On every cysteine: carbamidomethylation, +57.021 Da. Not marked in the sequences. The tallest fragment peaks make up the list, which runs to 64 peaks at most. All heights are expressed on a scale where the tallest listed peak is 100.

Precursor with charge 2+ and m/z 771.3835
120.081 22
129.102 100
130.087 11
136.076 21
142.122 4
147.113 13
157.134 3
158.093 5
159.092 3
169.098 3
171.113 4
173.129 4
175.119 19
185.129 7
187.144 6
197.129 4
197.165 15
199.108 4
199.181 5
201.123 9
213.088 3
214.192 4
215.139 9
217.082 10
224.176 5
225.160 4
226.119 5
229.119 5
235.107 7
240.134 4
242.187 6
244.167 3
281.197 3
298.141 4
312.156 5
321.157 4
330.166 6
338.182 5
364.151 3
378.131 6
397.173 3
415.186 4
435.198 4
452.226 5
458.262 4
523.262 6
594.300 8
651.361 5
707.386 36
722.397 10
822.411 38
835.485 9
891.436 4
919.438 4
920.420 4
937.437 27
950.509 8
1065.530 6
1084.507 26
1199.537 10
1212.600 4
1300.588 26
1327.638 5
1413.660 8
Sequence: ITDFN(deam)DLAANYRK (prob. 99%)
Cleavages seen: 8 of 12 | Taxon: Treponema denticola | Measured neutral mass: 1540.752 Da | Order not fixed by the main ion series: I1-T2, A9-R12
Fragment matches: y1 (147.113), y5 (651.361), y6 (722.397), y7 (835.485), y8 (950.509), y9 (1065.530), y10 (1212.600), y11 (1327.638), b2 (215.139), b3 (330.166), y1-H2O (129.102), y1-NH3 (130.087), b2-H2O (197.129), b3-H2O (312.156), a2 (187.144), internal TDF (364.151), internal DFN(deam) (378.131), internal N(deam)DLA (415.186), imm(F) (120.081), imm(Y) (136.076)

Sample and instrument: The sample was prepared from Treponema denticola ATCC 35405. Recorded for this sample: strain: ATCC 35405. Digestion: trypsin. Data were collected with HCD fragmentation on Q Exactive.